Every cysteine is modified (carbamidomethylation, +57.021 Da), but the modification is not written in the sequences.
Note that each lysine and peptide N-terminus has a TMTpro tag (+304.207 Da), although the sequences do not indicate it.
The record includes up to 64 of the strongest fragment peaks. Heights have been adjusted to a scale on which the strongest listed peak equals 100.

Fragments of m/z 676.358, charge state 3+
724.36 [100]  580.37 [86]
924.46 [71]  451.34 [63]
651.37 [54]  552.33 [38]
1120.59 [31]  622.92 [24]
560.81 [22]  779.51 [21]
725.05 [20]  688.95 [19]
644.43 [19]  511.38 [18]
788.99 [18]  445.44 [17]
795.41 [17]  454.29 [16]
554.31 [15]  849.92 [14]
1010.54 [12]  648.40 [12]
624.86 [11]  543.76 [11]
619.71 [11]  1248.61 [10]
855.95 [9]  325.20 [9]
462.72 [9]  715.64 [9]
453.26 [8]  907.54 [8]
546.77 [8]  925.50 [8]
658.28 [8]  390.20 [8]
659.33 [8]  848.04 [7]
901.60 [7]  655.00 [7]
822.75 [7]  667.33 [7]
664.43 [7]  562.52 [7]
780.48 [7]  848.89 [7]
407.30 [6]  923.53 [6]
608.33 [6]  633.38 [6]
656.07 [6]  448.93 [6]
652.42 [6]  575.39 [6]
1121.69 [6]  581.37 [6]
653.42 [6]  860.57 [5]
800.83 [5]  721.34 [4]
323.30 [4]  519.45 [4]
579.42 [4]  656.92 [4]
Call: DVEM[+15.9949]EPVQQAEK [secure]
Molecular formula: C74[13C]14H145N17[15N]4O30S | Calculated mass: 2026.0538 Da | Intensity explained: 68% | Taxon: Homo sapiens | Observed mass: 2026.052 Da | Order not fixed by the main ion series: D1-V2
Peak labels: [(390.20, "y4^2"), (451.34, "y1"), (454.29, "y5^2"), (462.72, "b5^2"), (511.38, "b6^2"), (519.45, "b2"), (552.33, "y7^2"), (560.81, "b7^2"), (580.37, "y2"), (581.37, "y2 13C"), (624.86, "b8^2"), (633.38, "y3-18"), (648.40, "b3"), (651.37, "y3"), (652.42, "y3 13C"), (688.95, "b9^2"), (715.64, "b10-18^2"), (724.36, "b10^2"), (779.51, "y4"), (780.48, "y4 13C"), (788.99, "b11^2"), (795.41, "b4"), (907.54, "y5"), (924.46, "b5"), (925.50, "b5 13C"), (1120.59, "b7"), (1121.69, "b7 13C"), (1248.61, "b8")]

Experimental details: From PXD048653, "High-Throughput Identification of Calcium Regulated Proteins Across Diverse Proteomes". organism=Homo sapiens. Proteome integral solubility alteration (PISA) thermal stability assays were used to find proteins whose thermostability changes with calcium, across human cell lysate, yeast lysate and mouse mitochondria. In these runs, HEK293T lysates treated with EGTA, calcium, magnesium or calcium plus magnesium were heated over a 42-62 °C gradient, and the soluble fractions were TMTpro-multiplexed and fractionated. Sample conditions: strain: HEK293T; material: cell lysate, soluble fraction after heating; treatment: thermal gradient 42-62 °C (PISA); fraction: 3. Digestion enzyme: trypsin. Mass spectrometer: Orbitrap Eclipse. Fragmentation method: CID. Fragments were measured at unit resolution, so match them within 0.5 m/z.